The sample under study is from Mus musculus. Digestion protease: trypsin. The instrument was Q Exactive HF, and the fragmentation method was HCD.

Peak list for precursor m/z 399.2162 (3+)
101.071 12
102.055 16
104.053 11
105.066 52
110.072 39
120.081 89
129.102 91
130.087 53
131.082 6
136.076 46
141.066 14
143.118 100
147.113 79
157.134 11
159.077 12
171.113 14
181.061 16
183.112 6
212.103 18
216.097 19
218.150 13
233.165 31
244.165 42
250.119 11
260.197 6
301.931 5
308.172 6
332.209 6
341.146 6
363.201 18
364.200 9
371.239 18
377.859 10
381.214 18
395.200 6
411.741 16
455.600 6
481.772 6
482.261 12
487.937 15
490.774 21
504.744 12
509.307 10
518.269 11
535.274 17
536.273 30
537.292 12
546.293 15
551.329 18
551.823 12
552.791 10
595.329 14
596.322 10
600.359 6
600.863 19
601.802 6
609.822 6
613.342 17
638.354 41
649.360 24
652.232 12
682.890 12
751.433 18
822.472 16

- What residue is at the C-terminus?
  Lysine, K.

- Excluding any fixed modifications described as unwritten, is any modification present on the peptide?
  No, there is none to report.

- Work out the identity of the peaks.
  147.113	y1 +K
218.150	y2 +A
381.214	y3 +Y
509.307	y4 +K
638.354	y5 +E
751.433	y6 +L
822.472	y7 +A
411.741	y7^2+
490.774	y9^2+ +GT
216.097	b2 +SQ
129.102	y1-H2O
130.087	y1-NH3
363.201	y3-H2O
481.772	y9-H2O^2+
482.261	y9-NH3^2+
546.293	y10-NH3^2+
101.071	immonium Q
102.055	immonium E
136.076	immonium Y

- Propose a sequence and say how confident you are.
  SQGTALEKYAK, firm, 99%

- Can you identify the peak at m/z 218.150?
  Identity of m/z 218.150: y2 - the last 2 residues (AK), charge 1+.